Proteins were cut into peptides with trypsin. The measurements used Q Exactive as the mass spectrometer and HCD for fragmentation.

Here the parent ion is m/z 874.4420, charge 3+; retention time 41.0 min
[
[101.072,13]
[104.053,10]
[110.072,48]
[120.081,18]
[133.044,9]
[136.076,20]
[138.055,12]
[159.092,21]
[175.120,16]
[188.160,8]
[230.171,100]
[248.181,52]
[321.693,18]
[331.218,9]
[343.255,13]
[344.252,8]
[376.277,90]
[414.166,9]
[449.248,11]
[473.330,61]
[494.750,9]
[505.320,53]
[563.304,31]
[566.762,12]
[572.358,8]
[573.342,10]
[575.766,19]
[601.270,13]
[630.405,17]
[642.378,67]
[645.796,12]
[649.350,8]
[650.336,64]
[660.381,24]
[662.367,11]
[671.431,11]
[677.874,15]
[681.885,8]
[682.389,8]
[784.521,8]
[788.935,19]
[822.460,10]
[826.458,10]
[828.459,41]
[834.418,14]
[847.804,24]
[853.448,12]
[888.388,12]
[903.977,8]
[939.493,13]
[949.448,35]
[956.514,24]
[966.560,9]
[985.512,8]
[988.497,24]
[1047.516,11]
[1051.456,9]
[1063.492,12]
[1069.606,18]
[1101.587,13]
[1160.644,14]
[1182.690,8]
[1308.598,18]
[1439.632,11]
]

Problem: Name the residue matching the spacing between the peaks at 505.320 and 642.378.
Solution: The interval measures 137.058 and matches histidine (H), residue mass 137.059.

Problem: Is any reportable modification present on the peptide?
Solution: Yes. Modification(s): a TMT 6/10/11-plex tag on the N-terminus and a TMT 6/10/11-plex tag on K19.

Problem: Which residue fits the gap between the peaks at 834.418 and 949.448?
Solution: The peaks are 115.030 apart, matching aspartate (D) with residue mass 115.027.

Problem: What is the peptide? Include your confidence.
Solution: (tmt)-GFESPSDNSSAMLLQWHEK(tmt)
Reliability: near certain

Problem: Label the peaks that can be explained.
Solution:
101.07: imm Q
104.05: imm M
110.07: imm H
120.08: imm F
159.09: imm W
230.17: intact tag
321.69: y3++
376.28: y1
414.17: int PSDN
505.32: y2
563.30: b3
642.38: y3
650.34: b4
828.46: y4
834.42: b6
939.49: y5-NH3
949.45: b7
956.51: y5
1063.49: b8
1069.61: y6
1182.69: y7
1308.60: b11
1439.63: b12

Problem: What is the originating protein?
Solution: Actin-related protein 2/3 complex subunit 5 (ARPC5, O15511), residues 113 to 131.